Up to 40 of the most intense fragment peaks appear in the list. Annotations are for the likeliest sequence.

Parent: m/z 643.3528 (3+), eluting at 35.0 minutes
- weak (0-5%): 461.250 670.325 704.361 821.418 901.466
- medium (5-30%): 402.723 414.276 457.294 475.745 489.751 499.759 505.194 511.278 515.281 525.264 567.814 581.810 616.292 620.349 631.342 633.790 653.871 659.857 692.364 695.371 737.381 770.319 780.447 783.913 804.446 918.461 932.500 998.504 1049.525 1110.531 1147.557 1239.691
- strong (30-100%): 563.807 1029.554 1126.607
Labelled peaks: 563.807 is y(10)^2, 1126.607 is y(10), 1029.554 is y(9), 804.446 is y(6), 515.281 is y(9)^2, 737.381 is y(13)^2, 932.500 is y(8), 402.723 is y(6)^2, 1239.691 is y(11), 620.349 is y(11)^2
Candidate: EVLLSM(ox)LPPGAPEQFRK, 90%
Modified residues: oxidation on M6 | Calculated mass: 1927.0237 Da | Backbone bonds with an ion: 6 of 16 | Observed mass: 1927.037 Da

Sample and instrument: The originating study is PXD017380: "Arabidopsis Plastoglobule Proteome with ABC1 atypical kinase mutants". The sample comes from Arabidopsis thaliana. Conditions of this sample: strain: Col-0; time: 2.5 weeks growth; medium: soil, 16 hour photoperiod. The peptides come from proteins digested with trypsin. The instrument used was Q Exactive.